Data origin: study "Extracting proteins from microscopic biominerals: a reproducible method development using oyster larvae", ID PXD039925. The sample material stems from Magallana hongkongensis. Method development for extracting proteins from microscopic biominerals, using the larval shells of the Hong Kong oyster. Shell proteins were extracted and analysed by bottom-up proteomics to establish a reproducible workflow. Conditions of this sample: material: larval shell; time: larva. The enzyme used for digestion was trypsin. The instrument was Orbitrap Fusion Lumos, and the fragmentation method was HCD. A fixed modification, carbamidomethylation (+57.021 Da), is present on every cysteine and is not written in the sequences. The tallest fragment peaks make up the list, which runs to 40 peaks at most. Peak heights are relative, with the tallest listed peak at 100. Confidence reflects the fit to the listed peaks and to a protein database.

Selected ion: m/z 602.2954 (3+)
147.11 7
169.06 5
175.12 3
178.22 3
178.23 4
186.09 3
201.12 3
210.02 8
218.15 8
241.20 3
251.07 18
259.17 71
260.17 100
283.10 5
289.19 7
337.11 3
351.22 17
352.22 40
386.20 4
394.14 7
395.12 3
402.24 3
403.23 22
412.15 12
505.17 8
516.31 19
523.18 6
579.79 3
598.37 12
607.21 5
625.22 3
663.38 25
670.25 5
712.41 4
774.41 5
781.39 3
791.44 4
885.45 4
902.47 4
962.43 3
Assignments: 175.12 [y1], 402.24 [y3], 598.37 [y5], 712.41 [y6], 781.39 [y13²⁺], 962.43 [b8]
Best candidate: GWCRPGFTMNPVLNR
Confidence: 90%
Calculated mass: 1803.8661 Da
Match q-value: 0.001
Source protein: Uncharacterized protein (CGI_10002631, K1PE93)
Protein positions: 53-67
Neutral mass: 1803.864 Da
Stretches of unproven order: G1-W2, C3-T8, P11-V12, L13-N14